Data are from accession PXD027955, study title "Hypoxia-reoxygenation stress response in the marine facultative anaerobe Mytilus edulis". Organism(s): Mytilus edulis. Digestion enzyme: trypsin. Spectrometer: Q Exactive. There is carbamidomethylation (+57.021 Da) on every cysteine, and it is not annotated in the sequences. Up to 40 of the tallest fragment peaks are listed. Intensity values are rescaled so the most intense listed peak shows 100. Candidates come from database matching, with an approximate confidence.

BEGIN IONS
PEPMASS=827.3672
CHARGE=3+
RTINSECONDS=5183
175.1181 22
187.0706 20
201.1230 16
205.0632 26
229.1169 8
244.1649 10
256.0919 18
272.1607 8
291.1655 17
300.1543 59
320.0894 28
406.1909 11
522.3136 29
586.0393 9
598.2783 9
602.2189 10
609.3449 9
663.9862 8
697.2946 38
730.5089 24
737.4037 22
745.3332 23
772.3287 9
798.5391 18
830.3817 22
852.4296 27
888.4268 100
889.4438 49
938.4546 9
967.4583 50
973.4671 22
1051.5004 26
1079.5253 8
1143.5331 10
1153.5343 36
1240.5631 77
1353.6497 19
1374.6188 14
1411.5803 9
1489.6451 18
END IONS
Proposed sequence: M[Oxidation]GDESATLGLN[Deamidated]GEHYPGSAGLDSGK
Probability correct: 90%
Mods: oxidation on M1 and deamidation on N11 | Molecular formula: C102H158N28O42S | Theoretical neutral mass: 2479.0809 Da | Mass error: -0.5 ppm | Matched intensity: 34% | Cleavages seen: 9 of 24 | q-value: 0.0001 | Protein: Protein 4.1 homolog,Cytoskeletal protein 4.1,Band 4.1-like protein 1,Band 4.1-like protein 2,Protein 4.1,Band 4.1-like protein 3 (MEDL_32026, A0A8S3SC82) | Residues: 693-717 | Organism: Mytilus edulis | Measured neutral mass: 2479.080 Da | Order not fixed by the main ion series: M1-G2, E4-L8, G9-L10, G12-H14, P16-L21, S23-K25
Assignments: [(205.0632, "b2"), (256.0919, "b3-CH4SO"), (272.1607, "internal TLG"), (291.1655, "y3"), (320.0894, "b3"), (406.1909, "y4"), (745.3332, "y15 2+"), (830.3817, "y17 2+"), (888.4268, "y10"), (1051.5004, "y11"), (1374.6188, "y14"), (1411.5803, "b14-H2O"), (1489.6451, "y15")]